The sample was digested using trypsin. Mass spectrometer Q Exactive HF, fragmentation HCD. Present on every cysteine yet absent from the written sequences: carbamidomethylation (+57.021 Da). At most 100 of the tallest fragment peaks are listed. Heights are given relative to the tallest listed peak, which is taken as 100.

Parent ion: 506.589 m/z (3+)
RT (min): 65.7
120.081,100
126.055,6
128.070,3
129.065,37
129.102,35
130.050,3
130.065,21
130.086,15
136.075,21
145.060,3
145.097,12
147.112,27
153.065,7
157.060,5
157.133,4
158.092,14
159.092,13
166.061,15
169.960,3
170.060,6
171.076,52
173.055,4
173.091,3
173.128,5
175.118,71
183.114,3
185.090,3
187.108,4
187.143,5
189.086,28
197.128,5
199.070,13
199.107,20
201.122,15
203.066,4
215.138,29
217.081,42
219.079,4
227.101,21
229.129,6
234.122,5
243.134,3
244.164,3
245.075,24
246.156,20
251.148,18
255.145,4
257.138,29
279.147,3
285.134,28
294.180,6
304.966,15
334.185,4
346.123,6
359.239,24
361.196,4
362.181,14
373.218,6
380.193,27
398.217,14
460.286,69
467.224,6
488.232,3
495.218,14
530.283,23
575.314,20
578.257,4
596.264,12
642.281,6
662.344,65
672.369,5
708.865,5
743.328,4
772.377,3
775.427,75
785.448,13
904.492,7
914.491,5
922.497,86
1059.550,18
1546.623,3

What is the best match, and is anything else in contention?
* TDEIHFLSDTLAR | 0.99

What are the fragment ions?
y1 (175.118), y2 (246.156), y3 (359.239), y4 (460.286), y5 (575.314), y6 (662.344), y7 (775.427), y8 (922.497), y9 (1059.550), y9 2+ (530.283), y12 2+ (708.865), b2 (217.081), b3 (346.123), b5 (596.264), b6 (743.328), y1-NH3 (158.092), y2-NH3 (229.129), y8-H2O (904.492), b2-H2O (199.070), b5-H2O (578.257), a2 (189.086), int LS-CO (173.128), int LS-H2O (183.114), int TL-CO (187.143), int TL-H2O (197.128), int LS (201.122), int SD (203.066), int TL (215.138), int EI (243.134), int DE (245.075), int IH (251.148), int HF-CO (257.138), int HF (285.134), int EIH-H2O (362.181), int EIH (380.193), int IHF (398.217), int DEIH (495.218), Imm-F (120.081)

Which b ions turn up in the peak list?
b2, b3, b5 and b6.